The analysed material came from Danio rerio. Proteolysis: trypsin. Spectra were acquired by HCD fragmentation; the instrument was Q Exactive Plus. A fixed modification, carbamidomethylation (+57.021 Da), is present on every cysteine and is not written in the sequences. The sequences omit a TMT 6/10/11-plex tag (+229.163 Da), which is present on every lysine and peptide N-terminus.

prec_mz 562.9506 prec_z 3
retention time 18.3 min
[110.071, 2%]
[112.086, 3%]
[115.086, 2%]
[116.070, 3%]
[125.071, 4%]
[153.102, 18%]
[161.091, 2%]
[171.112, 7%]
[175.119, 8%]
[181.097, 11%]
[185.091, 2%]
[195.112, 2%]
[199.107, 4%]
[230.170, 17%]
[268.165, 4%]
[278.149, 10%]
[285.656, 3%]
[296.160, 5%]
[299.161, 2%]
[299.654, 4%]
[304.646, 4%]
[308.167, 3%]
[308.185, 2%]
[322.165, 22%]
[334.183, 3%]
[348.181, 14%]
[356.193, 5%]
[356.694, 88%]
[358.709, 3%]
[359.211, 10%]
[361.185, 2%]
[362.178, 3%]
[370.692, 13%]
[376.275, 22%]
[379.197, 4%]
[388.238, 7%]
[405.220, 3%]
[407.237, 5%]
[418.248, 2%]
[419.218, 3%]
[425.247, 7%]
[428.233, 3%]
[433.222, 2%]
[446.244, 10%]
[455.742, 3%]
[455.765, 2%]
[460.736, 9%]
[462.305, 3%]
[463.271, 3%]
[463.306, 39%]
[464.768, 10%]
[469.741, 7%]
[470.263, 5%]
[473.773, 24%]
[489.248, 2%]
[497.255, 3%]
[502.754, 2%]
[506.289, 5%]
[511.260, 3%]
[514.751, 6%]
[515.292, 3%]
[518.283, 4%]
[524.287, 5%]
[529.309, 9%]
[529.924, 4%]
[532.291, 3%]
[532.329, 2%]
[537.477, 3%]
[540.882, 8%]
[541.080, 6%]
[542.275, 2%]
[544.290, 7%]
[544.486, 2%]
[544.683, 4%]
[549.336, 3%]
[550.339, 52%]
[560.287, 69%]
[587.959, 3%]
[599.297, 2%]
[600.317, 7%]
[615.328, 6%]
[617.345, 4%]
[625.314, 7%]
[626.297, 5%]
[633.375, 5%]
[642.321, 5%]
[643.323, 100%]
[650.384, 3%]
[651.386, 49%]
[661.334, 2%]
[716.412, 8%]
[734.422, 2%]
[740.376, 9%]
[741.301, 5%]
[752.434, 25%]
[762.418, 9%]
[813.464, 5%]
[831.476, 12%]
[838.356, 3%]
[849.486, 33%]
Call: ESNT[Phospho]PPTTSSK
Chance of being right: 99%
Close rivals: none in contention
Modified residues: phosphorylation on T4 | Calculated mass: 1685.8279 Da | Precursor error: +1.2 ppm | Precursor neutral mass: 1685.830 Da | Residues whose order the peaks leave open: none
Peak identities: int. PT-CO (171.112), int. PT-H2O (181.097), int. PP (195.112), int. PT (199.107), intact tag (230.170), int. PPT-H2O (278.149), int. PPT (296.160), b(1) (359.211), y(1) (376.275), a(2) (418.248), y(6)(2+) (425.247), b(2)-H2O (428.233), b(2) (446.244), y(2) (463.306), y(7)-H2O(2+) (464.768), y(7)(2+) (473.773), y(8)-H3PO4(2+) (515.292), a(3) (532.291), y(3)-H2O (532.329), b(3)-H2O (542.275), y(3) (550.339), b(3) (560.287), y(4)-H2O (633.375), b(4)-H3PO4 (643.323), y(4) (651.386), y(5)-H2O (734.422), b(5)-H3PO4 (740.376), b(4) (741.301), y(5) (752.434), y(6)-H2O (831.476), b(5) (838.356), y(6) (849.486)